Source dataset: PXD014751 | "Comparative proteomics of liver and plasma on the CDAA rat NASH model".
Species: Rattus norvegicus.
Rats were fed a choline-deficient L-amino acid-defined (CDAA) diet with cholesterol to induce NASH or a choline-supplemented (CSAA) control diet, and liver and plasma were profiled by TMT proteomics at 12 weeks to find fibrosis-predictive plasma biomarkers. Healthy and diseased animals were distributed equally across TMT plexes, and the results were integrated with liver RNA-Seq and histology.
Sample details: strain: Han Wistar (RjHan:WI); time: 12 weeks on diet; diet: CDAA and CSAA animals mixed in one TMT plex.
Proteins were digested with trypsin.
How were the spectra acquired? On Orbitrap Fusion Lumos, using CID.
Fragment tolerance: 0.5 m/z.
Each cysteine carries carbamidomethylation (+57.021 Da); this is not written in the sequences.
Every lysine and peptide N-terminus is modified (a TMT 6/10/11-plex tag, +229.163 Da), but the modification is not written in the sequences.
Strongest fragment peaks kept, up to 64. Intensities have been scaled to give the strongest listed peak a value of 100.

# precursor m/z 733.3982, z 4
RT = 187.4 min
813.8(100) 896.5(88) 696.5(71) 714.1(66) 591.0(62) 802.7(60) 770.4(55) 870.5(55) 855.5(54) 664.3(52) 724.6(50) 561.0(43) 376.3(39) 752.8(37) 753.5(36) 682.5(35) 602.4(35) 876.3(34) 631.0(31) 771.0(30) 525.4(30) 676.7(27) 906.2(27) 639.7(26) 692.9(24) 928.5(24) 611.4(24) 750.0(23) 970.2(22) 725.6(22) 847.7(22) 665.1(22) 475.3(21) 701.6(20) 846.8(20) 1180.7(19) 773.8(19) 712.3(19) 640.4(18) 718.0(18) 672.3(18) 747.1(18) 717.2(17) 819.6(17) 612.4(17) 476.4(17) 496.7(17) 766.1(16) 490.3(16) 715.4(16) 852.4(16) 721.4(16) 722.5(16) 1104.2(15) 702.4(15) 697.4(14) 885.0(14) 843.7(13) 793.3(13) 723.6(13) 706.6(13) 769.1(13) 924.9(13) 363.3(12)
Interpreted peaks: 376.3 -> y1 +K | 475.3 -> y2 +V | 363.3 -> y4++ +LH | 1180.7 -> y8 | 591.0 -> y8++ | 714.1 -> y10++ +VF | 770.4 -> y11++ +L | 906.2 -> y14++ +TGI | 970.2 -> y16++ +GA | 692.9 -> y17+++ +H | 525.4 -> b7++ | 561.0 -> b8++ +A | 696.5 -> b11++ +TGI | 752.8 -> b12++ +L | 802.7 -> b13++ +V | 876.3 -> b14++ +F | 924.9 -> b15++ +P | 611.4 -> a3 or b9++ | 855.5 -> b5 or y13++
Candidate sequences:
1) VYFTDHGATGILVFPNEDLHVK [0.99]
Mods: only the fixed ones | Formula: C131[13C]8H210N30[15N]2O37 | Monoisotopic mass: 2929.5744 Da | Error: -3.6 ppm | Backbone bonds with an ion: 12 of 21 | Protein: Legumain (Lgmn, Q9R0J8) | Location: 145-166 | Species: Rattus norvegicus | Neutral mass: 2929.564 Da